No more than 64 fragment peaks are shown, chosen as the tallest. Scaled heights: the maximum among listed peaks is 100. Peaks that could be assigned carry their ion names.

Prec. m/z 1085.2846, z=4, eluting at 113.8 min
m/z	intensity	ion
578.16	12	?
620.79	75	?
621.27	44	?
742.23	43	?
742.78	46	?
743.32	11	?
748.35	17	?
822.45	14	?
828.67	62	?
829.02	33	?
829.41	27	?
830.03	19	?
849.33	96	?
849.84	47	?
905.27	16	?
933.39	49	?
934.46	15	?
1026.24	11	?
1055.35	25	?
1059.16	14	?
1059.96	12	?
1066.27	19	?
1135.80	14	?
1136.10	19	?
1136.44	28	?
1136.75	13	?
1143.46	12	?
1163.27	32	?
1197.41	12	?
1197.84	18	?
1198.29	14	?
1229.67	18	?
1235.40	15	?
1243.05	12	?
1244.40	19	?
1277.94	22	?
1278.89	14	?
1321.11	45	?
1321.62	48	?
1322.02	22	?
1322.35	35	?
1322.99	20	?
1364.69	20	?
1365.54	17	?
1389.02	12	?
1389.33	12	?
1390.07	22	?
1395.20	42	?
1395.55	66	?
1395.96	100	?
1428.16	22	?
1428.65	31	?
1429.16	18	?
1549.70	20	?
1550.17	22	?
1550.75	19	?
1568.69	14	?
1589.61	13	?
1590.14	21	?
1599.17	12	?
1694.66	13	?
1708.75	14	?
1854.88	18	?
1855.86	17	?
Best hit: not identified

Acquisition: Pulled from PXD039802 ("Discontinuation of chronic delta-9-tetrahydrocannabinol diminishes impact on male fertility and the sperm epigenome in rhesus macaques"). The specimen is from Macaca mulatta. Recorded for this sample: run type: fraction series; material: seminal fluid; mixed conditions: pre-THC, moderate THC, heavy THC and post-discontinuation samples plus pooled reference. The proteins were cleaved with trypsin. The instrument was Orbitrap Fusion. The fragment scans are low resolution (about ±0.5 m/z).